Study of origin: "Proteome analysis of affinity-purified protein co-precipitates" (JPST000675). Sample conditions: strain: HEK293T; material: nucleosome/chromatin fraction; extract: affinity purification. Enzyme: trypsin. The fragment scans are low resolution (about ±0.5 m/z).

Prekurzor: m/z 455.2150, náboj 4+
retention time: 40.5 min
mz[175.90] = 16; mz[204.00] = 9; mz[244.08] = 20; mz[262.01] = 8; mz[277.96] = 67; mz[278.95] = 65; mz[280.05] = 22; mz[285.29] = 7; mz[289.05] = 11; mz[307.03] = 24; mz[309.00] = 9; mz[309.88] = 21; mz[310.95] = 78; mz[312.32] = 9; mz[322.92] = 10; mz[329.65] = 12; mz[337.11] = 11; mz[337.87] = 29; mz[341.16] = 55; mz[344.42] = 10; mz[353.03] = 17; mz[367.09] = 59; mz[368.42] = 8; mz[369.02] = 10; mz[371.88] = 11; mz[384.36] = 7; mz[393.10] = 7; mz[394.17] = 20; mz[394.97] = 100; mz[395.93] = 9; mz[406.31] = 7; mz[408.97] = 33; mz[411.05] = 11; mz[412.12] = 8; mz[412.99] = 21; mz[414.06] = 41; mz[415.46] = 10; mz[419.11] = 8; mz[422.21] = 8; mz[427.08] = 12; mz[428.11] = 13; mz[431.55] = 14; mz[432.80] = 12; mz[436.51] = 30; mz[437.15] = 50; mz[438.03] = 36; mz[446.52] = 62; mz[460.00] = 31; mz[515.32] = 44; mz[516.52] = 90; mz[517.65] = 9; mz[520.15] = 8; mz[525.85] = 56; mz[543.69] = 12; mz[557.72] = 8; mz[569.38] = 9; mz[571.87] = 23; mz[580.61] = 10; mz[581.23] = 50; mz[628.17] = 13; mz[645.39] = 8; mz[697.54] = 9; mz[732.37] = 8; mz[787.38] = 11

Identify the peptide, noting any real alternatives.
DQREEELGEYYMKK, 99%

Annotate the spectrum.
244.08,b2
285.29,y4^2
329.65,b5^2
394.17,b6^2
406.31,y3
460.00,y7^2
516.52,y8^2
525.85,y12^3
543.69,b9^2
569.38,y4
581.23,y9^2
645.39,y10^2
732.37,y5
787.38,b6

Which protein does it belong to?
Transcription elongation factor SPT5 (SUPT5H, O00267), residues 131 to 144.